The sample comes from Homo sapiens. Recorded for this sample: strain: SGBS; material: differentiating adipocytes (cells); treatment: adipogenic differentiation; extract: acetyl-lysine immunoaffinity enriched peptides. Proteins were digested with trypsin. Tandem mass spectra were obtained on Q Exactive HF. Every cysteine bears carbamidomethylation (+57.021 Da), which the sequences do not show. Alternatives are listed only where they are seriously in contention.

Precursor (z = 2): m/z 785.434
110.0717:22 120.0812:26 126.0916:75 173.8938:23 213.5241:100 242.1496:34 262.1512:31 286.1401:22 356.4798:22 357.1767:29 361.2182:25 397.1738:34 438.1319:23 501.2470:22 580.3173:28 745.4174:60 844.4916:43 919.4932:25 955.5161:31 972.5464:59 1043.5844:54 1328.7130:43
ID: LQDK[Acetyl]AQVADVVVSR (secure)
Mods: acetylation on K4
Formula: C67H116N20O23
Intensity explained: 61%
Cleavage: one end was not made by the enzyme
Order not shown by the fragments: L1-Q2, A8-V11, S13-R14
Peak annotations: {"126.0916": "K(ac)-17 immonium", "242.1496": "b2", "262.1512": "y2", "286.1401": "int(DK[Acetyl])", "357.1767": "b3", "361.2182": "y3", "745.4174": "y7", "844.4916": "y8", "955.5161": "y9-17", "972.5464": "y9", "1043.5844": "y10", "1328.7130": "y12"}